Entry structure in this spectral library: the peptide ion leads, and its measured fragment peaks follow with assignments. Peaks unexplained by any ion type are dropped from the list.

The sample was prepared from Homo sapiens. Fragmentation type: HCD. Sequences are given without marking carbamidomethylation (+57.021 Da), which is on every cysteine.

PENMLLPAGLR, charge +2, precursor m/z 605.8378
```
175.1200 [5] y1
199.1091 [21] a2
227.1041 [33] b2
246.0922 [3] int NM
341.1477 [33] b3
345.2269 [3] y3
359.1774 [6] int NML
444.1941 [7] a4
455.1622 [4] b4-NH3
472.1901 [15] b4
513.3178 [100] y5
557.2785 [11] a5
568.2484 [8] b5-NH3
585.2746 [18] b5
626.4025 [57] y6
670.3614 [5] a6
681.3323 [9] b6-NH3
698.3564 [11] b6
739.4879 [41] y7
870.5271 [14] y8
967.5469 [3] y9-NH3
984.5728 [44] y9
1113.6176 [9] y10
```
Probability: 0.99

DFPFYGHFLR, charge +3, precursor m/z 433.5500
```
110.0729 [4] Imm-H
120.0823 [45] Imm-F
136.0773 [8] Imm-Y
175.1209 [12] y1
195.0897 [2] int GH
217.1358 [46] int FP-CO
235.1103 [100] a2
245.1309 [22] int FP
263.1047 [4] b2
286.6721 [13] y4++
288.2066 [3] y2
315.1835 [7] y5++
342.1580 [2] int GHF
346.1870 [24] y8+++
396.7144 [19] y6++
418.2487 [2] y3-NH3
435.2754 [14] y3
470.2489 [23] y7++
518.7787 [16] y8++
572.3351 [11] y4
629.3564 [37] y5
792.4221 [72] y6
939.4922 [30] y7
```
Probability: 0.99

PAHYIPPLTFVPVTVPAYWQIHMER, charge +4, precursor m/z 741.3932
```
110.0717 [11] Imm-H
120.0811 [100] Imm-F
136.0758 [9] Imm-Y
169.0975 [12] b2
169.1336 [53] int VP-CO
173.1286 [12] int VT-CO
175.1190 [7] y1
197.1286 [46] int VP
201.1235 [8] int VT
221.1286 [8] int TF-CO
249.1235 [8] int TF
280.1658 [57] int PVT-H2O
298.1763 [78] int PVT
306.1560 [10] b3
308.1967 [7] int IPP
332.1617 [13] int PAY
340.1820 [12] b6++
388.7083 [16] b7++
397.2451 [29] int VPVT
409.2449 [9] int PPLT
435.2025 [9] y3
445.2508 [7] b8++
469.2201 [28] b4
486.7693 [38] b9-H2O++
495.7746 [16] b9++
496.2746 [17] b9++ M+1
554.3101 [8] a5
556.3140 [11] int PPLTF
560.3038 [18] b10-H2O++
560.8051 [21] b10-H2O++ M+1
569.3093 [7] b10++
569.8105 [7] b10++ M+1
572.2616 [18] y4
582.3038 [64] b5
655.3821 [10] int PPLTFV
665.8224 [38] y10++
666.3237 [58] y10++ M+1
679.3569 [9] b6
685.3459 [9] y5
813.4057 [10] y6
863.9417 [9] y14++
889.4944 [8] b8
972.5315 [20] b9-H2O
990.5420 [14] b9
991.5450 [14] b9 M+1
999.4833 [10] y7
1137.6113 [8] b10
1138.6129 [10] b10 M+1
1330.6389 [51] y10
1331.6411 [73] y10 M+1
```
Probability: 0.99